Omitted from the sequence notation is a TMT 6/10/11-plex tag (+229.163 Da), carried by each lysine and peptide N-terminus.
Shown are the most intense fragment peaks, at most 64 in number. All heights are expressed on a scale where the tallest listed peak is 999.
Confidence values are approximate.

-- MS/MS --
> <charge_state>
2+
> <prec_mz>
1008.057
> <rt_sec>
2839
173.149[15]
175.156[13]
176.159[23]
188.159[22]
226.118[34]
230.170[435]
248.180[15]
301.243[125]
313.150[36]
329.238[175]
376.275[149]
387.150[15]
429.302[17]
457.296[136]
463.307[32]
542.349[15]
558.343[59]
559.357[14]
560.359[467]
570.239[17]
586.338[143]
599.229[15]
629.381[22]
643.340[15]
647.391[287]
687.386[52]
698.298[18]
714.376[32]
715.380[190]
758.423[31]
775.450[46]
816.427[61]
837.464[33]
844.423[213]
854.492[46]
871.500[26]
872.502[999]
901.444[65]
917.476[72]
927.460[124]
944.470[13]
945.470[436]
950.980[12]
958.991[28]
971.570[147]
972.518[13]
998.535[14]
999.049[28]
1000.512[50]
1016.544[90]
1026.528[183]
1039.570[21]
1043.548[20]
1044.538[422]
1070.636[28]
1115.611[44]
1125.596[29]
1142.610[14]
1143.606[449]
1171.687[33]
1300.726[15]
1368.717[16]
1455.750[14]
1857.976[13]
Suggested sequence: VQEEETVVPQSPSK, confident
Mods: only the fixed ones; Share of listed intensity explained: 92%; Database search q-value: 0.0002; Source protein: DNA-binding protein modulo (mod, P13469); Location: 32-45; Protein's organism: Drosophila melanogaster; Neutral mass: 2014.099 Da; Order taken from the database: none
Ion assignments:
376.275: y1 +K
463.307: y2 +S
560.359: y3 +P
647.391: y4 +S
775.450: y5 +Q
872.502: y6 +P
971.570: y7 +V
1070.636: y8 +V
1171.687: y9 +T
1300.726: y10 +E
329.238: b1 +V
457.296: b2 +Q
586.338: b3 +E
715.380: b4 +E
844.423: b5 +E
945.470: b6 +T
1044.538: b7 +V
1143.606: b8 +V
1368.717: b10 +PQ
1455.750: b11 +S
542.349: y3-H2O
629.381: y4-H2O
758.423: y5-NH3
854.492: y6-H2O
927.460: b6-H2O
1026.528: b7-H2O
1125.596: b8-H2O
301.243: a1
429.302: a2
558.343: a3
687.386: a4
816.427: a5
917.476: a6
1016.544: a7
1115.611: a8
999.049: parent-H2O(2+)
226.118: internal PQ
313.150: internal PQS
387.150: internal QEE
230.170: cleaved tag

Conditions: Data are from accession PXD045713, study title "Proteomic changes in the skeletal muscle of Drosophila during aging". The sample originates from Drosophila melanogaster. Digested with trypsin. Fragmentation by HCD; spectra measured on Orbitrap Fusion.